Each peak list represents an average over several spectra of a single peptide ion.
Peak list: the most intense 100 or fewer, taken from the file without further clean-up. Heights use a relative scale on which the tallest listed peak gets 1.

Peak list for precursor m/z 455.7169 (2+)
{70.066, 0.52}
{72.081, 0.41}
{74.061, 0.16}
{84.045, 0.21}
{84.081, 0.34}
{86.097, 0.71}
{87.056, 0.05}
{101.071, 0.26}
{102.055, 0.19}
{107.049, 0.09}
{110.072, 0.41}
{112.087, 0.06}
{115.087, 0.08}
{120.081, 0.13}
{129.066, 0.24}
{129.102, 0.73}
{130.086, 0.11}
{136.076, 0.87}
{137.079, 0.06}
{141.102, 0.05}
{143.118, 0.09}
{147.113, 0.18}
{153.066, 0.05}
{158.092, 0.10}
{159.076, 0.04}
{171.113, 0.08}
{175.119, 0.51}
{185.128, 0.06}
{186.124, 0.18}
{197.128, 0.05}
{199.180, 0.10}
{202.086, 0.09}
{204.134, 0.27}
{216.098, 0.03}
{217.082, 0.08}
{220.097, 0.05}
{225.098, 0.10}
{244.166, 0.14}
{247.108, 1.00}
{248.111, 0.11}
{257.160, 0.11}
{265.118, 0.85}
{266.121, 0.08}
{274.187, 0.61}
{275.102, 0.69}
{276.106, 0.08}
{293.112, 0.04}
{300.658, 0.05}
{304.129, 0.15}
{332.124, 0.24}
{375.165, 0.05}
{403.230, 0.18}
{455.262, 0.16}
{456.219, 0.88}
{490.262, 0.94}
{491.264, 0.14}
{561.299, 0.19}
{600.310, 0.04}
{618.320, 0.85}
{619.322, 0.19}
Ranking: {"EYGASEVR": "99%"}
Molecular formula: C38H59N11O15; Monoisotopic mass: 909.4192 Da; Matched intensity: 54%; Protein: Sensor histidine kinase EnvZ (envZ, P0AEJ4); Protein positions: 207-214; Protein's organism: Escherichia coli
What each peak is: 175.119 -> y1; 274.187 -> y2; 403.230 -> y3; 490.262 -> y4; 561.299 -> y5; 618.320 -> y6; 293.112 -> b2; 158.092 -> y1-NH3; 257.160 -> y2-NH3; 600.310 -> y6-H2O; 300.658 -> y6-H2O 2+; 275.102 -> b2-H2O; 332.124 -> b3-H2O; 102.055 -> a1; 265.118 -> a2; 101.071 -> int GA-CO; 129.066 -> int GA; 159.076 -> int AS; 216.098 -> int GAS; 217.082 -> int SE; 72.081 -> imm(V); 84.045 -> imm(E-H2O); 112.087 -> imm(R-NH3); 136.076 -> imm(Y); 137.079 -> imm(Y) M+1; 266.121 -> a2 M+1; 276.106 -> b2-H2O M+1; 491.264 -> y4 M+1; 619.322 -> y6 M+1

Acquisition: Derived from Escherichia coli. The fragments were produced by HCD.